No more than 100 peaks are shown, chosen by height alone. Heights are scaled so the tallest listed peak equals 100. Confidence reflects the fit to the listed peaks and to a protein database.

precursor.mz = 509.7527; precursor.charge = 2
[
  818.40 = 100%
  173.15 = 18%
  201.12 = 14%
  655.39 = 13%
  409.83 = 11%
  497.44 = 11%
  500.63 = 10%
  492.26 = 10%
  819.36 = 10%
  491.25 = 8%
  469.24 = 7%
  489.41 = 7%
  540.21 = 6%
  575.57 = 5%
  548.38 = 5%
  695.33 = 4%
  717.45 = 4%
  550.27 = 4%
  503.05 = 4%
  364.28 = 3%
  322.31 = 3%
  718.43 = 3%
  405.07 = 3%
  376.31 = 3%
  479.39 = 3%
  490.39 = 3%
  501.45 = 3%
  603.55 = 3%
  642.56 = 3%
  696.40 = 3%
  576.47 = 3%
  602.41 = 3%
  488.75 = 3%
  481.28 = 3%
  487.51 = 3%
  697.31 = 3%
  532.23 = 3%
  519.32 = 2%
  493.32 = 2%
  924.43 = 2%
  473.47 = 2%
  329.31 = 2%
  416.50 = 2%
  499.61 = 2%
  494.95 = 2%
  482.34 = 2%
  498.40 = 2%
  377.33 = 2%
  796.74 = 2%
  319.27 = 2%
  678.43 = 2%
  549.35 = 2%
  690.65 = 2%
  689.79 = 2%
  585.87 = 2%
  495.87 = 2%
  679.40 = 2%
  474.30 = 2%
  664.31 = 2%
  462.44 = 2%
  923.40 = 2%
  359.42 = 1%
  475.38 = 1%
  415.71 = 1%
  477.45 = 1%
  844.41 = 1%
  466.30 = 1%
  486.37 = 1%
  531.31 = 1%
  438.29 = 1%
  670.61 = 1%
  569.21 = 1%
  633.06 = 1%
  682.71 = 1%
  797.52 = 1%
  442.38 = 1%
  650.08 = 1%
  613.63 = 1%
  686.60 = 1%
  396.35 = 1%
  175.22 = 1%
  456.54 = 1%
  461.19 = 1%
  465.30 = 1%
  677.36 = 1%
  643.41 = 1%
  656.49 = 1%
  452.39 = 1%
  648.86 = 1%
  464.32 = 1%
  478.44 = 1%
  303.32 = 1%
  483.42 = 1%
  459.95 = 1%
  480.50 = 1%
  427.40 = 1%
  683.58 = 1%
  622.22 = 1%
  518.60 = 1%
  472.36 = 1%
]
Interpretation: SIYDAFFR [0.99]
Monoisotopic mass: 1017.4920 Da
Mass error: -1.1 ppm
Bond coverage: 5 of 7
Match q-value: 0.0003
Order not fixed by the main ion series: S1-I2, F7-R8
Matched peaks:
a(2): 173.15
b(2): 201.12
y(2): 322.31
b(3): 364.28
y(6)++: 409.83
y(3): 469.24
b(4): 479.39
b(4) isotope: 480.50
parent-H2O++: 500.63
b(5)-H2O: 532.23
y(4): 540.21
b(5): 550.27
y(5): 655.39
y(5) isotope: 656.49
y(6): 818.40
y(6) isotope: 819.36

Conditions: Organism of origin: Magallana gigas. The sample: material: gill mitochondria; extract: phosphoprotein-enriched mitochondrial proteins. The proteins underwent trypsin digestion. The data were collected using CID fragmentation. Fragments were measured at unit resolution, so match them within 0.5 m/z.